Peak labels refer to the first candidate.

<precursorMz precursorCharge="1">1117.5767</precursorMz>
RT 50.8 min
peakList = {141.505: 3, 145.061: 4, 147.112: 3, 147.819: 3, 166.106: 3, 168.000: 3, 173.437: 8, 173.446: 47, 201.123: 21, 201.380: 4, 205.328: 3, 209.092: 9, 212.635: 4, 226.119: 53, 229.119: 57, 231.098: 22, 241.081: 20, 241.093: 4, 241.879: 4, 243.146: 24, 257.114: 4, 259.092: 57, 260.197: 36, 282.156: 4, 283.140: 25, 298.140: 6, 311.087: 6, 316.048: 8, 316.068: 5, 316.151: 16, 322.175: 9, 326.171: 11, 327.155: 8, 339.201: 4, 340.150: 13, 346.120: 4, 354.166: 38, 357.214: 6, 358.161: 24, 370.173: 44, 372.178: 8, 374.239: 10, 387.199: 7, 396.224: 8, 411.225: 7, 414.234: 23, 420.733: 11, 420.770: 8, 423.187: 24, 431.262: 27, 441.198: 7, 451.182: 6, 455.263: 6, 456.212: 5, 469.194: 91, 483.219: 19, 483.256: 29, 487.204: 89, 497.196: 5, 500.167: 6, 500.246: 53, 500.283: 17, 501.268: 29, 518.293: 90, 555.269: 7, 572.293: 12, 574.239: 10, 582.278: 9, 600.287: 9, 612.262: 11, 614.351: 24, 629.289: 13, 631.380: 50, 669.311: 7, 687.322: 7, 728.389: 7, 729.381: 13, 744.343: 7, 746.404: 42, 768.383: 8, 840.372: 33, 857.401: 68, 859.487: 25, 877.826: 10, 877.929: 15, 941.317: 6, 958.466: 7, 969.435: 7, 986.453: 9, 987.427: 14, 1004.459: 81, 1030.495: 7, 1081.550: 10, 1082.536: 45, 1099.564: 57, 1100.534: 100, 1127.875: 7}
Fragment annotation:
ion	m/z
y2 +KL	260.197
y3 +N	374.239
y4 +G	431.262
y5 +S	518.293
y6 +L	631.380
y7 +D	746.404
y8 +I	859.487
b2 +EE	259.092
b3 +I	372.178
b4 +D	487.204
b5 +L	600.287
b6 +S	687.322
b7 +G	744.343
y5-H2O	500.283
y5-NH3	501.268
y6-NH3	614.351
y7-H2O	728.389
y7-NH3	729.381
b5-H2O	582.278
b6-H2O	669.311
b8-H2O	840.372
a2	231.098
a5	572.293
prec-H2O	1099.564
internal SG	145.061
internal LS	201.123
internal ID	229.119
internal NK	243.146
internal DLS-H2O	298.140
internal DLS	316.151
internal EID-H2O	340.150
internal EID	358.161
internal SGNK	387.199
Top hit: EEIDLSGNKL 0.99
Modified residues: none; Theoretical neutral mass: 1116.5663 Da; Share of listed intensity explained: 44%; Backbone bonds with an ion: 7 of 9; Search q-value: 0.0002; Source protein: PH domain leucine-rich repeat-containing protein phosphatase 1 (PHLPP1, O60346); Protein positions: 1063-1072; Organism: Homo sapiens; Measured neutral mass: 1116.569 Da; Order not shown by the fragments: K9-L10

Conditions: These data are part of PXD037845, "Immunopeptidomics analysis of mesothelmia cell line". The analysed material came from Homo sapiens. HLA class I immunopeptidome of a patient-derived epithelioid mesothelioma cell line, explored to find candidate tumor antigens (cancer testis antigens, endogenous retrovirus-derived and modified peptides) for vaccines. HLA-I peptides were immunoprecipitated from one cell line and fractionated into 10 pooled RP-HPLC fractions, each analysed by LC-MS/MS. These are peptides measured without any protease digest. Instrument: Orbitrap Fusion.